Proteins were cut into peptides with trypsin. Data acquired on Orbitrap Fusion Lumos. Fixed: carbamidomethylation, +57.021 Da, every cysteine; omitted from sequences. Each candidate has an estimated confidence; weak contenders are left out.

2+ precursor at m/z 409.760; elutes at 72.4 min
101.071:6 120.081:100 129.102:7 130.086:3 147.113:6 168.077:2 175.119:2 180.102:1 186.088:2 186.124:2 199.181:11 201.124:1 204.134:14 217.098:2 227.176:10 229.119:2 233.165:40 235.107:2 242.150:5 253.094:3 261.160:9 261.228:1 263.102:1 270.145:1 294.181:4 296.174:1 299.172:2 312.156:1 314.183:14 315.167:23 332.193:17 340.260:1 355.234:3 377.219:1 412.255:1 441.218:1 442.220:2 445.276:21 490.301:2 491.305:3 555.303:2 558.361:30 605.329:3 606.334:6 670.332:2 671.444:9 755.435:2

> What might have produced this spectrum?
FLLLQGK (99%)

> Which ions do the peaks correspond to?
  101.071 Imm-Q
  120.081 Imm-F
  129.102 y1-H2O
  130.086 y1-NH3
  147.113 y1
  186.088 int(QG)
  186.124 y2-H2O
  199.181 int(LL-CO)
  204.134 y2
  227.176 int(LL)
  233.165 a2
  242.150 int(LQ)
  261.160 b2
  299.172 int(LQG)
  314.183 y3-H2O
  315.167 y3-NH3
  332.193 y3
  340.260 int(LLL)
  355.234 int(LLQ)
  412.255 int(LLQG)
  445.276 y4
  558.361 y5
  671.444 y6